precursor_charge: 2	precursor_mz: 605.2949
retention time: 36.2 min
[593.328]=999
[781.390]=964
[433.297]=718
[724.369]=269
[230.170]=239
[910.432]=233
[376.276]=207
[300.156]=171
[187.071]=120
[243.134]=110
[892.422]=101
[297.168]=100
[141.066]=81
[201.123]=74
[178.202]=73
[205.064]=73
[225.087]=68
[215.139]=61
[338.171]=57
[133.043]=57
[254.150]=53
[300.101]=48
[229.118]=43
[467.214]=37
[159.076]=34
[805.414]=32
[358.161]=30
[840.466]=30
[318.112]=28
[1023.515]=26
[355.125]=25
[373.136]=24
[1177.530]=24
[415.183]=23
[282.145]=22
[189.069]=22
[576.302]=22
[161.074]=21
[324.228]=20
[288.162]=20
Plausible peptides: {"ADLEGMC[Carbamidomethyl]GK[TMT6plex]": "99%"}
Chemical formula: C46[13C]4H85N12[15N]O17S2
Calculated mass: 1208.5732 Da
Precursor mass error: +1.7 ppm
Cleavages seen: 7 of 8
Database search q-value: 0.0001
Protein's organism: Mus musculus
Precursor neutral mass: 1208.575 Da
Order not fixed by the main ion series: A1-D2
Peak annotations: 376.28 [y1], 433.30 [y2], 593.33 [y3], 724.37 [y4], 781.39 [y5], 910.43 [y6], 1023.52 [y7], 187.07 [b2], 300.16 [b3], 576.30 [y3-17], 892.42 [y6-18], 282.15 [b3-18], 159.08 [a2], 161.07 [internal GM-28], 189.07 [internal GM], 201.12 [internal DL-28], 215.14 [internal LE-28], 229.12 [internal DL], 243.13 [internal LE], 300.10 [internal EGM-18], 318.11 [internal EGM], 358.16 [internal DLE], 415.18 [internal DLEG], 133.04 [imm(C(cam))], 230.17 [intact tag]

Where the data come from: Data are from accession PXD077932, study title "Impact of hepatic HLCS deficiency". Organism of origin: Mus musculus. The sample: run type: fraction series; material: liver; genotype: Hlcs floxed; time: 24 h fasted; tmt mix: eGFP-injected control and iCre-injected Hlcs liver knockout; fraction: 7. The protease used was trypsin. MS2 spectra: HCD, acquired on Orbitrap Fusion Lumos.